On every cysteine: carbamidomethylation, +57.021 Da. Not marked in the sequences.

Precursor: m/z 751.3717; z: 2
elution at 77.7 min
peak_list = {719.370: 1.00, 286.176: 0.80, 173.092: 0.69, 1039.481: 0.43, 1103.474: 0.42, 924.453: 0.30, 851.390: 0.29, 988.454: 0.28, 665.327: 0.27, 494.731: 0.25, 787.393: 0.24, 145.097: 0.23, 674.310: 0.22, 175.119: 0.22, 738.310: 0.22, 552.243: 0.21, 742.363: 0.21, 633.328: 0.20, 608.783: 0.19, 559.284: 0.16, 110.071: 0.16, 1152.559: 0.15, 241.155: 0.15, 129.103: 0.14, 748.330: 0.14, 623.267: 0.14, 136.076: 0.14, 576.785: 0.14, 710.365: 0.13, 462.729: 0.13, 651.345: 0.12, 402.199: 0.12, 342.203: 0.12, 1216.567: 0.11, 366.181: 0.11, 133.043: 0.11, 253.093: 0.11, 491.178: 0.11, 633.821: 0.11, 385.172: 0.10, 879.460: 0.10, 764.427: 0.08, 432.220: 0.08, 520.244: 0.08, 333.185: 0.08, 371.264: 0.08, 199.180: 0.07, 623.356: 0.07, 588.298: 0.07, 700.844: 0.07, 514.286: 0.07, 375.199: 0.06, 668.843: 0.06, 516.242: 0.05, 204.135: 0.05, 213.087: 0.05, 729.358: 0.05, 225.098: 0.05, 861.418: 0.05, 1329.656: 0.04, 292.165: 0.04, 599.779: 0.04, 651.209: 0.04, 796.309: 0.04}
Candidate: TALVT(+27.99)HLDTM(+15.99)AER (good, 90%)
Mass error: +3.1 ppm
Intensity explained: 67%
Measured neutral mass: 1500.729 Da
Fragment ions: {"H immonium": 110.071, "a2": 145.097, "b2": 173.092, "y1": 175.119, "b3": 286.176, "int LVT(+27.99)": 342.203, "y3": 375.199, "y8-CH4SO(2+)": 462.729, "y8(2+)": 494.731, "b5": 514.286, "y5-CH4SO": 559.284, "y10-CH4SO(2+)": 576.785, "y10-H2O(2+)": 599.779, "y10(2+)": 608.783, "a6": 623.356, "b6-H2O": 633.328, "b6": 651.345, "y11(2+)": 665.327, "y12-CH4SO(2+)": 668.843, "y6-CH4SO": 674.310, "y12(2+)": 700.844, "parent-CH4SO(2+)": 719.370, "y6": 738.310, "parent-H2O(2+)": 742.363, "b7": 764.427, "y7-CH4SO": 787.393, "y7": 851.390, "b8": 879.460, "y8-CH4SO": 924.453, "y8": 988.454, "y10-CH4SO": 1152.559, "y10": 1216.567, "y11": 1329.656}

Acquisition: Cleavage enzyme: trypsin. The peptide ions were fragmented by HCD; the mass spectrometer was Q Exactive.